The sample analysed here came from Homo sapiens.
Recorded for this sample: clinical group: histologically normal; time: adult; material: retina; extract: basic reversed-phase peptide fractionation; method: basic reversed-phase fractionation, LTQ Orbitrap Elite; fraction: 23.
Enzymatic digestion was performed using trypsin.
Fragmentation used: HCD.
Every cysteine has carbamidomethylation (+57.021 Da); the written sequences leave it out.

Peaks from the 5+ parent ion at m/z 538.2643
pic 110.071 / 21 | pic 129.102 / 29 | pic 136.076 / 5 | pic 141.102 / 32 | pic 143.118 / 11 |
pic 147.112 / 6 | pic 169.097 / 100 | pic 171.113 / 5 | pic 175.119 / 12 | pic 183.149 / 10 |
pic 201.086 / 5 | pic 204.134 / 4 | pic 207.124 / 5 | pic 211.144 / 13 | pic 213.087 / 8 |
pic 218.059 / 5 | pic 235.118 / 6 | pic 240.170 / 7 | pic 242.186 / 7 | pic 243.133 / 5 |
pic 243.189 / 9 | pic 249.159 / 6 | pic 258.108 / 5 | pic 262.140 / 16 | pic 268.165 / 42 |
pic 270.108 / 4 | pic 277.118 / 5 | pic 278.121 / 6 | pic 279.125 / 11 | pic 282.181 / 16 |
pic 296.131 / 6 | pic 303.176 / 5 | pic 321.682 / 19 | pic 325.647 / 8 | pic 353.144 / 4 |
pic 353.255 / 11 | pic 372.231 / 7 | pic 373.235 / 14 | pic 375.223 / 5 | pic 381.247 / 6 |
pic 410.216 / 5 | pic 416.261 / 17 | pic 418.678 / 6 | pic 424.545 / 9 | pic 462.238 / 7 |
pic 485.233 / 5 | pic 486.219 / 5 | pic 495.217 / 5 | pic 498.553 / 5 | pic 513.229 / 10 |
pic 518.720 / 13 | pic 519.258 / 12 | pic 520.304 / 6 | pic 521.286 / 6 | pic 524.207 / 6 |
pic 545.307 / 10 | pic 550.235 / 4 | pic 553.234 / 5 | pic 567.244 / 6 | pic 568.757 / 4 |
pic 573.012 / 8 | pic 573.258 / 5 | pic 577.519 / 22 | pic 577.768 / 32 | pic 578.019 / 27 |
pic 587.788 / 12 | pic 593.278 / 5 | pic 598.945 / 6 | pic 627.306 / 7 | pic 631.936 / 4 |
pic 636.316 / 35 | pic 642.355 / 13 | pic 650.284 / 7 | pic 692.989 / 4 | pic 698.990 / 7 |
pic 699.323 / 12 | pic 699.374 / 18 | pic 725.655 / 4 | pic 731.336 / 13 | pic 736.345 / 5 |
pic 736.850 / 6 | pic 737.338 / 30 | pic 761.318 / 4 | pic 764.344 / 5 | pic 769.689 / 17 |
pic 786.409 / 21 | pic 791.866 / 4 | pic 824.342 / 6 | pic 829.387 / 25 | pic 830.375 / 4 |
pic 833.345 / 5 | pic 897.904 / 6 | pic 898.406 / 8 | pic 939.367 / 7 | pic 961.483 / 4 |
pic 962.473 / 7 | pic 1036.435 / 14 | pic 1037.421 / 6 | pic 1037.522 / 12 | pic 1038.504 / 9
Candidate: IPAVPN[Deamidated]GTAAHGEAEPHGGHSGPELQR
Confidence: almost certain, 99%
Also possible: none
Formula: C114H175N37O39; Monoisotopic mass: 2686.2848 Da; Share of listed intensity explained: 44%; Bonds covered: 19 of 26; Protein: Sodium-driven chloride bicarbonate exchanger (SLC4A10, Q6U841); Species: Homo sapiens; Stretches of unproven order: I1-P2, G7-A10, G12-E13, A14-E15
Labelled peaks: imm. H 110.071, y1 175.119, a2 183.149, b2 211.144, internal GEA 258.108, internal PAV 268.165, internal PN[Deamidated]G 270.108, b3 282.181, y2 303.176, y5++ 321.682, a4 353.255, b4 381.247, y3 416.261, y12+++ 424.545, y8++ 462.238, internal PHGGH 486.219, internal PN[Deamidated]GTAA 513.229, y10++ 519.258, y4 545.307, y11++ 587.788, y17+++ 598.945, y12-H2O++ 627.306, y12++ 636.316, y5 642.355, y21+++ 698.990, y21+++ M+1 699.323, y6 699.374, y14++ 736.345, y14++ M+1 736.850, y22+++ 737.338, y23+++ 769.689, y7 786.409, y15-H2O++ 791.866, y16++ 829.387, y17++ 897.904, y17++ M+1 898.406, y9-H2O 962.473, y10 1037.522